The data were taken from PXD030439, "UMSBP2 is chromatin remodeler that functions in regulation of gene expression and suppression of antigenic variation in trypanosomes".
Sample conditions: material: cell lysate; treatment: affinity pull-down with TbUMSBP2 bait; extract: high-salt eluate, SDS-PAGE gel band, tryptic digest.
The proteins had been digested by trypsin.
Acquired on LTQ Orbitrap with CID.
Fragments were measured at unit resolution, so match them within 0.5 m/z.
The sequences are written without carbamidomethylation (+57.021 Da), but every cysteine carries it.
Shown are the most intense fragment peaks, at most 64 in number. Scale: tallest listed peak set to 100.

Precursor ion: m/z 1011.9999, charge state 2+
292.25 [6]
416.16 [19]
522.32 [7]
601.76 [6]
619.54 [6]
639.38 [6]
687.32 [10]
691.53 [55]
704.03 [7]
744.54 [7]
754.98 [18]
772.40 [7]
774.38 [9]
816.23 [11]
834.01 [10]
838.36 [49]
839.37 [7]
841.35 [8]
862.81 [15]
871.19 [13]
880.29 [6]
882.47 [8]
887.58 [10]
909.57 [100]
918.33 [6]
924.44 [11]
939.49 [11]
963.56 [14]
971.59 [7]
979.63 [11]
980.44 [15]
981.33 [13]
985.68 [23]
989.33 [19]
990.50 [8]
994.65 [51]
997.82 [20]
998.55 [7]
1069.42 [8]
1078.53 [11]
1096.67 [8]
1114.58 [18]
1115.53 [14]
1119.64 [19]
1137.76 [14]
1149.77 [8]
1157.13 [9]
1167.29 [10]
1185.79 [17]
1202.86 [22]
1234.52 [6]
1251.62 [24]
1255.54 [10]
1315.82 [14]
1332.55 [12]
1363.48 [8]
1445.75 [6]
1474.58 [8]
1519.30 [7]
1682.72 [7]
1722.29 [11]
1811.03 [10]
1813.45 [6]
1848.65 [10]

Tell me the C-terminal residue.
Arginine, written R.

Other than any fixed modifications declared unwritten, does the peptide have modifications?
No, none.

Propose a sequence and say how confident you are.
VLETLSEDQVAFCDQLR, 0.99

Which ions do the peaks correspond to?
{"y3": 416.16, "y5": 691.53, "y6": 838.36, "y7": 909.57, "y10": 1251.62, "y14 2+": 841.35, "y15": 1811.03, "b7": 772.40, "b8": 887.58, "b10": 1114.58, "b11": 1185.79, "b12": 1332.55, "b16": 1848.65, "y9-NH3": 1119.64, "y10-NH3": 1234.52, "y11-NH3": 1363.48, "b9-NH3": 998.55, "b10-H2O": 1096.67, "b13-H2O": 1474.58, "a7": 744.54, "y6 isotope": 839.37, "b10 isotope": 1115.53}

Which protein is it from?
Radial spoke protein RSP9 (Tb08.12O16.380, Q57YF0), residues 82 to 98.

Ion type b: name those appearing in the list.
b7, b8, b10, b11, b12 and b16.

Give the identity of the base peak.
The peak at m/z 909.57 is the ion y7, which here means the last 7 residues (AFCDQLR), charge 1+.

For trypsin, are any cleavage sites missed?
No missed cleavages.